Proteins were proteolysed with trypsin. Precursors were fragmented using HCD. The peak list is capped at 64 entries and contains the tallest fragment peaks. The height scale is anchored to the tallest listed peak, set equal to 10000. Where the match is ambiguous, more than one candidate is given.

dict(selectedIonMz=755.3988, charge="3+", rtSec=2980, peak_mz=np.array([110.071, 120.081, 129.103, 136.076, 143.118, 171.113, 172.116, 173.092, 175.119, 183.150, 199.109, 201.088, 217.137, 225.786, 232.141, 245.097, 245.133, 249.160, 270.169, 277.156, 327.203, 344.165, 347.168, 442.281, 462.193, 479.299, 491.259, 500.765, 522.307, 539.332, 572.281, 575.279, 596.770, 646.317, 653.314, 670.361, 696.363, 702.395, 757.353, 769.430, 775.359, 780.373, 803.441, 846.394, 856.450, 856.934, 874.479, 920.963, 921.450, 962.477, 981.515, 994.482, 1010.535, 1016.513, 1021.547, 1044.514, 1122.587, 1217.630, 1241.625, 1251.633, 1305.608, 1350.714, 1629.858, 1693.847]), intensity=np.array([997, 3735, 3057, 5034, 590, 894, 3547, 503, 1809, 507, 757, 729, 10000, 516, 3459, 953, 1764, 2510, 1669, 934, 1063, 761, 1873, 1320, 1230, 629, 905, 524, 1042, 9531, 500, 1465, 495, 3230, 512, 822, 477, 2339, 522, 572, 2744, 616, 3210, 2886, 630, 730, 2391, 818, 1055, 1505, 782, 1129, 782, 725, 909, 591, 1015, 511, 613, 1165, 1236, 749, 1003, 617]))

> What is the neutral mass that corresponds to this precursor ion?
Multiplying (m/z − 1.00728) by 3 gives a neutral mass of 2263.175 Da.

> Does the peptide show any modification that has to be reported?
Yes, it carries oxidation on M7.

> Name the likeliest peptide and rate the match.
{"MIPTKPM(ox)VVETFATYPPLGR": "99%"}

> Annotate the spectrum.
120.08 -> imm(F), 136.08 -> imm(Y), 143.12 -> int LG-CO, 171.11 -> int LG, 173.09 -> int AT, 175.12 -> y1, 199.11 -> int PT, 217.14 -> a2, 232.14 -> y2, 245.10 -> int PM(ox), 245.13 -> b2, 270.17 -> y5²⁺, 327.20 -> int PTK, 344.17 -> int PM(ox)V, 442.28 -> y4, 522.31 -> y5-NH3, 539.33 -> y5, 670.36 -> int PTKPM(ox)V, 702.40 -> y6, 803.44 -> y7, 874.48 -> y8, 1010.54 -> y18²⁺, 1021.55 -> y9, 1122.59 -> y10, 1251.63 -> y11, 1350.71 -> y12, 1629.86 -> y15-CH4SO
Likely interfering peptide: LYM(ox)EARPLEEGLAEAIDDGR (3+), giving 277.16 -> b2, 347.17 -> y3, 462.19 -> y4, 575.28 -> y5, 646.32 -> y6, 775.36 -> y7, 780.37 -> b6, 846.39 -> y8